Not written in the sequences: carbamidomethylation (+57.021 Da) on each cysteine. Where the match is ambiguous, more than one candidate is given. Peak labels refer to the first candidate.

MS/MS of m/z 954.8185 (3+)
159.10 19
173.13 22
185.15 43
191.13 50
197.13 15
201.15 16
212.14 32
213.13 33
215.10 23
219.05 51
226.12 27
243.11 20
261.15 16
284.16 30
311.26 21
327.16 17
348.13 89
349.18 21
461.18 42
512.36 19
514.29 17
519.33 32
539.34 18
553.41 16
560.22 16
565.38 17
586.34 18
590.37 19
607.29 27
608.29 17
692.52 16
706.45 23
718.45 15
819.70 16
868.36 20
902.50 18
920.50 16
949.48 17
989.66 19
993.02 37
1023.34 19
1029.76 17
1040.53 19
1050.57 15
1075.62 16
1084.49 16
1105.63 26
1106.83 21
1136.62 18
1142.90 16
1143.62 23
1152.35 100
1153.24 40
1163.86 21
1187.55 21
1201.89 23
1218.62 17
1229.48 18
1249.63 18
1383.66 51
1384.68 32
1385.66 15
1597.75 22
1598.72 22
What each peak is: nothing assigned
Possible sequences: none found

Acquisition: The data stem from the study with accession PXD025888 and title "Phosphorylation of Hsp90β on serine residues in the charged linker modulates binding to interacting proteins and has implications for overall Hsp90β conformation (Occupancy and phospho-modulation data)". Organism(s): Homo sapiens. Instrument | Orbitrap Fusion. The fragment scans are low resolution (about ±0.5 m/z).